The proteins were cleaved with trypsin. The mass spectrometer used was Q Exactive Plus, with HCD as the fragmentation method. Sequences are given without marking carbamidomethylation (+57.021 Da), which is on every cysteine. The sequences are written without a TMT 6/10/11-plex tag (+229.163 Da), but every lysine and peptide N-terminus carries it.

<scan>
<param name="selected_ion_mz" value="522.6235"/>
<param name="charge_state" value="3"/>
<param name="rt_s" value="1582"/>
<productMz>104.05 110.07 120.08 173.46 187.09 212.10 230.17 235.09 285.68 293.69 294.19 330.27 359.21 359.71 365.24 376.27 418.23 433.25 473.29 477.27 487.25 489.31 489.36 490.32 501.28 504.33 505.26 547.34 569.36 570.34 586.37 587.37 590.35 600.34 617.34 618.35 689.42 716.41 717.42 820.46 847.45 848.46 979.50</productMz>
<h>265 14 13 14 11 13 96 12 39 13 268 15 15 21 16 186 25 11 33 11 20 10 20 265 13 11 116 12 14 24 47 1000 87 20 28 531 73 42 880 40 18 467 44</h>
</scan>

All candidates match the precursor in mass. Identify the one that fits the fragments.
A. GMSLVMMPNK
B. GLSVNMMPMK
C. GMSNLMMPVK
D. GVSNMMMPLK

A

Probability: 0.99
Assignments: 104.05 [imm. M]; 212.10 [internal-PN]; 230.17 [cleaved tag]; 285.68 [y3-NH3 2+]; 294.19 [y3 2+]; 359.71 [y4 2+]; 376.27 [y1]; 418.23 [b2]; 473.29 [y2-NH3]; 477.27 [a3]; 487.25 [b3-H2O]; 490.32 [y2]; 505.26 [b3]; 569.36 [y3-H2O]; 570.34 [y3-NH3]; 587.37 [y3]; 590.35 [a4]; 600.34 [b4-H2O]; 618.35 [b4]; 689.42 [a5]; 717.42 [b5]; 820.46 [a6]; 848.46 [b6]; 979.50 [b7]